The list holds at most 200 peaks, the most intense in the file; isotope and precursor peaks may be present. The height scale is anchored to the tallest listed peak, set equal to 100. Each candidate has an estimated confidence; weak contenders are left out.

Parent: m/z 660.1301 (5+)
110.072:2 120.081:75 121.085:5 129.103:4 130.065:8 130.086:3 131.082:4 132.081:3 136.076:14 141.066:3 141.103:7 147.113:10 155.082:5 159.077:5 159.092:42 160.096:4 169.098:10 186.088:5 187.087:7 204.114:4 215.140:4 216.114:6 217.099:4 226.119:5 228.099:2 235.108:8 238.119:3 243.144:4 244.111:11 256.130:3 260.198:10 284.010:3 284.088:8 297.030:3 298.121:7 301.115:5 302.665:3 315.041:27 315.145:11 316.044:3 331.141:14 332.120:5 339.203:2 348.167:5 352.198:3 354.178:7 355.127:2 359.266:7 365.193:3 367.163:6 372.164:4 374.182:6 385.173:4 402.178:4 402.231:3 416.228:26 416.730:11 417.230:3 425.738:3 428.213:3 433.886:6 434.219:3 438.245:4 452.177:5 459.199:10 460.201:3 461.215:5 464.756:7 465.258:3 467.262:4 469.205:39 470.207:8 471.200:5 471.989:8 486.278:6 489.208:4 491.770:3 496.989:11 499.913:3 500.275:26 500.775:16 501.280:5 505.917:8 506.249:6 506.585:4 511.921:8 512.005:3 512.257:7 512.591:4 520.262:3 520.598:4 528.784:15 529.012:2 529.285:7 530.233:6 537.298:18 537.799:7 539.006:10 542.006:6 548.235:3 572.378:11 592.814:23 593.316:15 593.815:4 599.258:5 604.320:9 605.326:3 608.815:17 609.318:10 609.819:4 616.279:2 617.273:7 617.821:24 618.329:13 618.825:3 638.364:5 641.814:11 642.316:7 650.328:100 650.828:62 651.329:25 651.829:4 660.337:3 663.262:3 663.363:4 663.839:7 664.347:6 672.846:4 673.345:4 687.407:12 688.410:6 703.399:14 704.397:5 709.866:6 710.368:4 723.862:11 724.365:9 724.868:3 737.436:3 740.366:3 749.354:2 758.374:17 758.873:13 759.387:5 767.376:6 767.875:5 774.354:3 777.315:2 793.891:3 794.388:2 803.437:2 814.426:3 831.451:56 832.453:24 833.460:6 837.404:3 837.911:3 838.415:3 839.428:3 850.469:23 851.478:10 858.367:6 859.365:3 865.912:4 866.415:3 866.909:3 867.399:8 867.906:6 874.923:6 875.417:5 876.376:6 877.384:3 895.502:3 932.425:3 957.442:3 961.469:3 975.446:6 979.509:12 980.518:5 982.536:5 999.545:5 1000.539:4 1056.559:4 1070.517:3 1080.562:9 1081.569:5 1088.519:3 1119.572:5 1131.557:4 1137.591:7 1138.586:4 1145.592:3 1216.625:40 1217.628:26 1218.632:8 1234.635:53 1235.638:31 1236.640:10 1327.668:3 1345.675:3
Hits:
1. PAGLQHVQPAGQDFSASGWQPGTEYDNVVLK 0.99
Monoisotopic mass: 3295.5898 Da | Mass error: +7.4 ppm | Protein: Docking protein 2 (DOK2, O60496) | Location: 378-408
Peak labels:
147.113 y1
260.198 y2
359.266 y3
572.378 y5
687.407 y6
850.469 y7
425.738 y7^2+
979.509 y8
1080.562 y9
1137.591 y10
1234.635 y11
617.821 y11^2+
169.098 b2
226.119 b3
339.203 b4
467.262 b5
604.320 b6
302.665 b6^2+
352.198 b7^2+
831.451 b8
416.228 b8^2+
464.756 b9^2+
999.545 b10
500.275 b10^2+
1056.559 b11
528.784 b11^2+
592.814 b12^2+
650.328 b13^2+
723.862 b14^2+
767.376 b15^2+
874.923 b18^2+
129.103 y1-H2O
130.086 y1-NH3
1119.572 y10-H2O
1216.625 y11-H2O
608.815 y11-H2O^2+
1345.675 y12-NH3
672.846 y12-H2O^2+
814.426 b8-NH3
641.814 b13-NH3^2+
758.374 b15-H2O^2+
793.891 b16-H2O^2+
837.404 b17-H2O^2+
865.912 b18-H2O^2+
141.103 a2
131.082 SA-CO internal
141.066 SA-H2O internal
155.082 PG internal
159.077 SA internal
186.088 GQ internal
216.114 GW-CO internal
217.099 FS-H2O internal
235.108 FS internal
238.119 PGT-H2O internal
244.111 GW internal
256.130 PGT internal
301.115 GQD internal
315.145 WQ internal
331.141 SGW internal
354.178 QPAG internal
365.193 QHV internal
385.173 PGTE internal
402.178 ASGW internal
428.213 DNVV internal
459.199 SGWQ internal
469.205 PAGQD internal
548.235 PGTEY internal
616.279 PAGQDF internal
663.262 PGTEYD internal
110.072 imm(H)
120.081 imm(F)
136.076 imm(Y)
159.092 imm(W)
121.085 imm(F) M+1
160.096 imm(W) M+1
416.730 b8^2+ M+1
417.230 b8^2+ M+2
460.201 SGWQ internal M+1
465.258 b9^2+ M+1
470.207 PAGQD internal M+1
500.775 b10^2+ M+1
501.280 b10^2+ M+2
529.285 b11^2+ M+1
593.316 b12^2+ M+1
593.815 b12^2+ M+2
605.326 b6 M+1
609.318 y11-H2O^2+ M+1
609.819 y11-H2O^2+ M+2
642.316 b13-NH3^2+ M+1
650.828 b13^2+ M+1
651.329 b13^2+ M+2
651.829 b13^2+ M+3
673.345 y12-H2O^2+ M+1
688.410 y6 M+1
724.365 b14^2+ M+1
724.868 b14^2+ M+2
758.873 b15-H2O^2+ M+1
767.875 b15^2+ M+1
794.388 b16-H2O^2+ M+1
832.453 b8 M+1
833.460 b8 M+2
837.911 b17-H2O^2+ M+1
838.415 b17-H2O^2+ M+2
851.478 y7 M+1
866.415 b18-H2O^2+ M+1
866.909 b18-H2O^2+ M+2
875.417 b18^2+ M+1
980.518 y8 M+1
1081.569 y9 M+1
1138.586 y10 M+1
1217.628 y11-H2O M+1
1218.632 y11-H2O M+2
1235.638 y11 M+1
1236.640 y11 M+2

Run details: Source organism: Homo sapiens. Method used for fragmentation: HCD.